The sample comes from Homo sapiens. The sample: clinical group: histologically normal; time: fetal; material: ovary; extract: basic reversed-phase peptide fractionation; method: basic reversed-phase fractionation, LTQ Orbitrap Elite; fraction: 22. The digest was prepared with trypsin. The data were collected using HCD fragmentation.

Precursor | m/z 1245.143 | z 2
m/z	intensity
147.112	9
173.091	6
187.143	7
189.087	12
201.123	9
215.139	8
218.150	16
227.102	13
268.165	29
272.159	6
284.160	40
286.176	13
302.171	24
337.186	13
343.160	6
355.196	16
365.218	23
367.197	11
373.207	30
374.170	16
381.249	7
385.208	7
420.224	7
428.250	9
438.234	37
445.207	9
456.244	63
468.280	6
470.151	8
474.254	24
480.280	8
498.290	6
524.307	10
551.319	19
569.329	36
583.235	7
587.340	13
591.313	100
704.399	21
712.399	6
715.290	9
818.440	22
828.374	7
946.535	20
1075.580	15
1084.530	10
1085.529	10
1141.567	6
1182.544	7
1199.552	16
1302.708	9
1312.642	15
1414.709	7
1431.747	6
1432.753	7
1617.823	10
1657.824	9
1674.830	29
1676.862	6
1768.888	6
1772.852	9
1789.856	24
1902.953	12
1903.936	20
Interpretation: TSLATILDGGEENLEKNLPEFAK, 99%
PTMs: none
Formula: C109H177N27O39
Bonds covered: 18 of 22
Residues whose order the peaks leave open: T1-S2, G10-E11, N13-L14, P19-E20
Assigned peaks: 147.112 -> y1 | 173.091 -> AT internal | 187.143 -> TI-CO internal | 189.087 -> b2 | 201.123 -> y2-NH3 | 215.139 -> TI internal | 218.150 -> y2 | 227.102 -> PE internal | 268.165 -> LAT-H2O internal | 272.159 -> SLA internal | 284.160 -> b3-H2O | 286.176 -> LAT internal | 302.171 -> b3 | 343.160 -> LDGG internal | 355.196 -> b4-H2O | 365.218 -> y3 | 373.207 -> b4 | 374.170 -> PEF internal | 445.207 -> PEFA internal | 456.244 -> b5-H2O | 474.254 -> b5 | 569.329 -> b6-H2O | 587.340 -> b6 | 591.313 -> y5 | 704.399 -> y6 | 818.440 -> y7 | 946.535 -> y8 | 1075.580 -> y9 | 1302.708 -> y11 | 1414.709 -> b14 | 1431.747 -> y12 | 1432.753 -> y12 iso1 | 1617.823 -> y14 | 1674.830 -> y15 | 1789.856 -> y16 | 1902.953 -> y17